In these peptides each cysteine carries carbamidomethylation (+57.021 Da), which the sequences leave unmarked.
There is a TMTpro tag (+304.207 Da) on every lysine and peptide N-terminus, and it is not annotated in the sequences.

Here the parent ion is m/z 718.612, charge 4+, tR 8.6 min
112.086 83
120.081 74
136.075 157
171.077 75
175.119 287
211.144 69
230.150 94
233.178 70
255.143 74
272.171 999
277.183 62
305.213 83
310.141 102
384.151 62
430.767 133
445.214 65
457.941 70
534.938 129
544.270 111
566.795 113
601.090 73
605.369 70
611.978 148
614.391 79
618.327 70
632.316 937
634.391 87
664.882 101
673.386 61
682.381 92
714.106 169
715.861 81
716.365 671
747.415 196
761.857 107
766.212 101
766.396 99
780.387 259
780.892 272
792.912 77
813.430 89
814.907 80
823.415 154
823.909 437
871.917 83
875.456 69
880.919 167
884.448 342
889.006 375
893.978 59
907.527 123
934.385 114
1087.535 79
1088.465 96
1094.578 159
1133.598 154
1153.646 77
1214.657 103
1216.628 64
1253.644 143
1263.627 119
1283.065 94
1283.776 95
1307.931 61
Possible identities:
1) AEQDREVMPAQSMPLPTELGDPR [90%]
Modified residues: only the fixed ones | Formula: C115[13C]7H200N32[15N]2O41S2 | Theoretical neutral mass: 2870.4227 Da | Matched intensity: 53% | Backbone bonds with an ion: 9 of 22 | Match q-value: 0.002 | Organism: Homo sapiens | Residues whose order the peaks leave open: A1-V7, P9-A10, P14-L15, P16-D21
Matched peaks: immonium R-NH3 (112.086) | y1 (175.119) | int. PL (211.144) | y2-NH3 (255.143) | y2 (272.171) | intact tag (305.213) | b7++ (566.795) | b8++ (632.316) | precursor-H2O++++ (714.106) | b10++ (716.365) | b11++ (780.387) | b11++ iso1 (780.892) | b12-H2O++ (814.907) | b12++ (823.909) | b13-NH3++ (880.919) | y8 (884.448) | y10 (1094.578) | b8 (1263.627)

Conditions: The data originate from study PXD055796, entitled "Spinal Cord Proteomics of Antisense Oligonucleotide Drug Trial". The origin of the sample is Homo sapiens. Sample details: run type: fraction series; material: spinal cord tissue; extract: high-pH reversed-phase peptide fraction; fraction: 54. Enzyme used for proteolysis: trypsin. Instrument = Orbitrap Astral; fragmentation = HCD.